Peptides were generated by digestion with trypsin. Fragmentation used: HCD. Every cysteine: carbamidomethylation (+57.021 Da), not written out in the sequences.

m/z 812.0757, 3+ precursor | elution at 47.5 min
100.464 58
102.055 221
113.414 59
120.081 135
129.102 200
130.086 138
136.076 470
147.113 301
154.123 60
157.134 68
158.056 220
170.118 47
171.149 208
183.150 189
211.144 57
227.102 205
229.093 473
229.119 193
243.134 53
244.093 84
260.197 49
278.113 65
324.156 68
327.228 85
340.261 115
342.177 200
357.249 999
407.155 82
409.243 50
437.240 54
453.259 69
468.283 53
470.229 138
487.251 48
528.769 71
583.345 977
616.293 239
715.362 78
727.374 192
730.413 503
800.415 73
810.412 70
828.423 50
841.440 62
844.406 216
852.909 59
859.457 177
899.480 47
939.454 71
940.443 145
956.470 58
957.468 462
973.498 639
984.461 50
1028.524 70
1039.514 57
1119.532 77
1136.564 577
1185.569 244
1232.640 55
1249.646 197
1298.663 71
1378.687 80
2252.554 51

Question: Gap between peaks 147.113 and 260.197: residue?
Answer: It works out to 113.084, which fits leucine or isoleucine (L/I) (residue mass 113.084).

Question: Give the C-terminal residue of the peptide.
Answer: Lysine (K).

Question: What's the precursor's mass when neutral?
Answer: The value is 2433.205 Da, the product of (m/z − 1.00728) and 3.

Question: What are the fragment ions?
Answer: 102.055: imm E, 120.081: imm F, 129.102: y1-H2O, 130.086: y1-NH3, 136.076: imm Y, 147.113: y1, 158.056: b1, 183.150: int PI-CO, 211.144: int PI, 227.102: int PE, 229.093: b2, 229.119: int EV, 243.134: int EL, 244.093: int NE, 260.197: y2, 278.113: int YN, 324.156: int PEP, 342.177: b3, 357.249: y3, 407.155: int YNE, 437.240: int PEPI, 468.283: y4-H2O, 470.229: b8-H2O++, 487.251: y8++, 528.769: b9++, 583.345: y5, 727.374: b6, 730.413: y6, 810.412: b7-H2O, 828.423: b7, 841.440: y7-H2O, 852.909: b14++, 859.457: y7, 939.454: b8-H2O, 940.443: b8-NH3, 956.470: y8-NH3, 957.468: b8, 973.498: y8, 1039.514: b9-NH3, 1119.532: y9-NH3, 1136.564: y9, 1185.569: b10, 1249.646: y10, 1298.663: b11, 1378.687: y11

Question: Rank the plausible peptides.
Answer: (carb)-NALKQETEVELYNEFPEPIK
How sure: strong, 90%

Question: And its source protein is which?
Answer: Ras-related protein Rab-7a (Rab7a, P51150), residues 172 to 191.